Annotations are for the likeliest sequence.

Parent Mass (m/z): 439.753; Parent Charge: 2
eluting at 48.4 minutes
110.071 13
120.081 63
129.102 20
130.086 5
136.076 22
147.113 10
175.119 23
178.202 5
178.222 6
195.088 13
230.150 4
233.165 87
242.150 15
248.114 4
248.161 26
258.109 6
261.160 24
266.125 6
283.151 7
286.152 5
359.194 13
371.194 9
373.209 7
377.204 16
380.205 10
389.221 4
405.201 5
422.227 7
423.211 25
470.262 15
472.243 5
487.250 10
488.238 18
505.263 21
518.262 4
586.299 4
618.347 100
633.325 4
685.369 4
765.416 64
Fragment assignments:
147.113 → y1 +K
248.161 → y2 +T
377.204 → y3 +E
505.263 → y4 +Q
618.347 → y5 +L
765.416 → y6 +F
261.160 → b2 +LF
129.102 → y1-H2O
130.086 → y1-NH3
230.150 → y2-H2O
359.194 → y3-H2O
487.250 → y4-H2O
488.238 → y4-NH3
233.165 → a2
242.150 → int. LQ
258.109 → int. QE
371.194 → int. LQE
389.221 → int. FLQ
472.243 → int. LQET
518.262 → int. FLQE
120.081 → Imm-F
Top candidate: LFLQETK [very strong, 99%]
Modifications: none
Elemental formula: C41H67N9O12
Monoisotopic mass: 877.4909 Da
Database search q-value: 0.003
Precursor neutral mass: 877.491 Da
Probable co-eluting peptide: GDKVWVYPPEK (3+), giving y3 373.209, y4 470.262, b5 586.299, y5 633.325, b6 685.369

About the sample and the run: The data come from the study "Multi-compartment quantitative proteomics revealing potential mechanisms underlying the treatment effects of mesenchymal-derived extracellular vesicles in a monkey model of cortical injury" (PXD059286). The material is from Macaca mulatta. Sample details: material: depleted plasma; health: cortical injury of primary motor cortex; time: 14 days after injury (before second infusion). The protease here was trypsin. Measured on Orbitrap Fusion Lumos (HCD).